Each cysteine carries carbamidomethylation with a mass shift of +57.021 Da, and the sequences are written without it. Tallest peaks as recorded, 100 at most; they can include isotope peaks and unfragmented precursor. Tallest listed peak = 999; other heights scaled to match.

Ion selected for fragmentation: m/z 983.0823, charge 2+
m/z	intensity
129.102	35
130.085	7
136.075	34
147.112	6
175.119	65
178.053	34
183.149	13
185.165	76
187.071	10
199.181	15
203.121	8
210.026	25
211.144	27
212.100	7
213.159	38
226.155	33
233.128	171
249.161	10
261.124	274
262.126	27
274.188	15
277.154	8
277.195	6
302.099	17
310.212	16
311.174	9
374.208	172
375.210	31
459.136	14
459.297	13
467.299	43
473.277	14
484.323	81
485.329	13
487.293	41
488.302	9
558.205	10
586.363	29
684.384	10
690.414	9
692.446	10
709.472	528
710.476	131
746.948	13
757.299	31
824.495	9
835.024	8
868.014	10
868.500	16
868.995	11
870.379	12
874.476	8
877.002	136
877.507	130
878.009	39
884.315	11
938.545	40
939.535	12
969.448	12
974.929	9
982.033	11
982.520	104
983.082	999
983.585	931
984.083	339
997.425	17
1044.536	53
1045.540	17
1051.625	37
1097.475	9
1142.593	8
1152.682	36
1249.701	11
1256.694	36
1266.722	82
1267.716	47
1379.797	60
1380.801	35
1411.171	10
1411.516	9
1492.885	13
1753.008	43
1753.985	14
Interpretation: VIPYLINTLNDPKPLVR 0.99
Calculated monoisotopic mass: 1964.1459 Da; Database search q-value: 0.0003; Source protein: Transportin (tnpo, Q55CQ7); Position in protein: 473-489; Order not shown by the fragments: V1-I2, P12-K13, P14-L15
Interpreted peaks: parent(2+) at 983.082 | parent(2+) iso1 at 983.585 | y6 at 709.472 | parent(2+) iso2 at 984.083 | int PY at 261.124 | int IPY at 374.208 | int PY-CO at 233.128 | y15(2+) at 877.002 | y6 iso1 at 710.476 | y15(2+) iso1 at 877.507 | y11 at 1266.722 | y4 at 484.323 | a2 at 185.165 | y1 at 175.119 | y12 at 1379.797 | y11 iso1 at 1267.716 | y15 at 1753.008 | y4-NH3 at 467.299 | int IPYL at 487.293 | y8 at 938.545 | y15(2+) iso2 at 878.009 | b2 at 213.159 | y9 at 1051.625 | y10 at 1152.682 | b11 at 1256.694 | y12 iso1 at 1380.801 | imm(Y) at 136.075 | int PK at 226.155 | int IPY iso1 at 375.210 | b5 at 586.363 | int PY iso1 at 262.126 | int IP at 211.144 | y15-NH3(2+) at 868.500 | b3 at 310.212 | y2 at 274.188 | b4 at 473.277 | y4 iso1 at 485.329 | y13 at 1492.885 | int IP-CO at 183.149 | y13(2+) at 746.948 | y15-NH3(2+) iso1 at 868.995 | y11-NH3 at 1249.701 | y6-NH3 at 692.446 | y15-H2O(2+) at 868.014 | int YL-CO at 249.161 | y12(2+) at 690.414 | y7 at 824.495 | int YL at 277.154

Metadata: Derived from Dictyostelium discoideum. The protease used was trypsin. Fragmentation by HCD; spectra measured on Q Exactive Plus.